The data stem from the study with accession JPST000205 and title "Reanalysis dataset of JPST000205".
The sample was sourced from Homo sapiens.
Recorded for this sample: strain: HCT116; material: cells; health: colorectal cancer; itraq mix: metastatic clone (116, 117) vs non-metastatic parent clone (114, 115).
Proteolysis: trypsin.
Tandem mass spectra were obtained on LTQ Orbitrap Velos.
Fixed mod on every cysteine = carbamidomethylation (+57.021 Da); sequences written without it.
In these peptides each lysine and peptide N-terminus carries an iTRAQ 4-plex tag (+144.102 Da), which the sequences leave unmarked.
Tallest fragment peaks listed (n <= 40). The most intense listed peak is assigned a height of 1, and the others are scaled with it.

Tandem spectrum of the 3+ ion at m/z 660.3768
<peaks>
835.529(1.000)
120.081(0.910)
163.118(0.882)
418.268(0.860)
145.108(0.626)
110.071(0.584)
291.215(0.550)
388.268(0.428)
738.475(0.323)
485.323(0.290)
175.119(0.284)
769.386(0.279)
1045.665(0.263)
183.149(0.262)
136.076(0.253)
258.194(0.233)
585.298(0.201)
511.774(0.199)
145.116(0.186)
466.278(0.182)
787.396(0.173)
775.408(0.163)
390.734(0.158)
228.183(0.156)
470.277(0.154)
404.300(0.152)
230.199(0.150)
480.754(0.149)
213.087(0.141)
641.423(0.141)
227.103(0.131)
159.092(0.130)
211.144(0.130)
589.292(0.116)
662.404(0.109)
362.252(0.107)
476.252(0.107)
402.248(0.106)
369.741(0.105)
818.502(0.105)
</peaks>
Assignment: LPDDTTFPLPPPRPK
Conf.: very high
Alternatives: none
Mods: only the fixed ones
Theoretical neutral mass: 1978.1131 Da
Precursor mass error: -2.3 ppm
Bond coverage: 10 of 14
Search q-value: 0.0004
From protein: ADP-ribosylation factor-binding protein GGA1 (GGA1, Q9UJY5)
Species: Homo sapiens
Order not fixed by the main ion series: P2-D3, P8-L9, P12-R13
Marked peaks: imm(F) at 120.081 | internal PL-CO at 183.149 | internal PL at 211.144 | internal PD at 213.087 | a1 at 230.199 | b1 at 258.194 | y1 at 291.215 | y5²⁺ at 369.741 | y2 at 388.268 | y6²⁺ at 418.268 | b3 at 470.277 | b4 at 585.298 | y4 at 641.423 | y5 at 738.475 | b6-H2O at 769.386 | b6 at 787.396 | y6-NH3 at 818.502 | y6 at 835.529 | y8 at 1045.665